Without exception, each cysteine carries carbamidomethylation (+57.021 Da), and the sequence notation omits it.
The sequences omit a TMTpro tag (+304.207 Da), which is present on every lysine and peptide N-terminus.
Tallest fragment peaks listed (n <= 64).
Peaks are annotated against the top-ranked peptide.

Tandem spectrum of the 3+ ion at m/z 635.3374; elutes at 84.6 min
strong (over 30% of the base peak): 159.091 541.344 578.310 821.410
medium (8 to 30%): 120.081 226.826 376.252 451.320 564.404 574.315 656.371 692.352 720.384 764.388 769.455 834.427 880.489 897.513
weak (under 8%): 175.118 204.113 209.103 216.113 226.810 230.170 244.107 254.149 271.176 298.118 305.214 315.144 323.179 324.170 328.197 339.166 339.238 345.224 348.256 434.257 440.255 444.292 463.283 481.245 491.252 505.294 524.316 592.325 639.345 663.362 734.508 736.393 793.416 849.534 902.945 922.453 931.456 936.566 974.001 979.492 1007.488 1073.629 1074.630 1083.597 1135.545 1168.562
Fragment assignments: 175.118: y1 | 345.224: y3 | 444.292: y4 | 541.344: y5 | 271.176: y5²⁺ | 656.371: y6 | 769.455: y7 | 897.513: y8 | 1083.597: y9 | 481.245: y12³⁺ | 376.252: b1 | 463.283: b2 | 578.310: b3 | 764.388: b4 | 821.410: b5 | 1007.488: b6 | 1135.545: b7 | 328.197: y3-NH3 | 524.316: y5-NH3 | 639.345: y6-NH3 | 880.489: y8-NH3 | 440.255: y8-H2O²⁺ | 348.256: a1 | 736.393: a4 | 793.416: a5 | 979.492: a6 | 216.113: int WG-CO | 244.107: int WG | 254.149: int PVG | 315.144: int WQ | 159.091: imm. W | 305.214: intact tag
Peptide call: ASDWGWQIDPVGLR
Est. probability: 0.99
Alternatives: none
PTMs: only the fixed ones
Monoisotopic mass: 1902.9913 Da
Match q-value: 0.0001
Residues whose order the peaks leave open: G12-L13
Likely co-fragmented peptide: EASAGNFADLLAHSDGLIK (4+), giving 451.320: y1 | 505.294: b2 | 564.404: y2 | 592.325: b3 | 663.362: b4 | 720.384: b5 | 734.508: y4 | 834.427: b6 | 849.534: y5 | 936.566: y6 | 1073.629: y7

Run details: The proteins had been digested by trypsin. Spectra from Orbitrap Fusion Lumos.